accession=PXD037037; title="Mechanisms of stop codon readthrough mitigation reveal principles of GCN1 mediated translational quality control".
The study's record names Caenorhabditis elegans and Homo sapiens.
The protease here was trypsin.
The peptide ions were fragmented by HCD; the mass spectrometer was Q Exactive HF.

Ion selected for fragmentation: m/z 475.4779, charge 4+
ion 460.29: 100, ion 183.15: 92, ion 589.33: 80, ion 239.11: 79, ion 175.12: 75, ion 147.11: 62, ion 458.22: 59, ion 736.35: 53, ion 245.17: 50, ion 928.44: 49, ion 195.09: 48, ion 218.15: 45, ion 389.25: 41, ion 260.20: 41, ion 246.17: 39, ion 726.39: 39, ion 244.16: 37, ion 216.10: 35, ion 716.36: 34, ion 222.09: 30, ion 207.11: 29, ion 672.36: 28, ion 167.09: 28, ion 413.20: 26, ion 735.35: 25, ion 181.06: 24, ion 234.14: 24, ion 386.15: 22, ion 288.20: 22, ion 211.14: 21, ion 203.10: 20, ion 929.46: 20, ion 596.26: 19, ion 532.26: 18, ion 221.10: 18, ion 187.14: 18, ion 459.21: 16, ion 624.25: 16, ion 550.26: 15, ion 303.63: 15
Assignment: THM[Oxidation]THHPISDHEATLR
Estimated confidence: near certain, 99%
PTMs: oxidation on M3; Calculated mass: 1897.8853 Da; Precursor error: -1.5 ppm; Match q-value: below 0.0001
Marked peaks: y1 (175.12) | b2-H2O (221.10) | b2 (239.11) | y2 (288.20) | b5-H2O^2 (303.63) | b3 (386.15) | y3 (389.25) | int PISD (413.20) | y4 (460.29) | int PISDH (550.26) | y5 (589.33) | a5 (596.26) | b5 (624.25) | y6 (726.39) | y8 (928.44)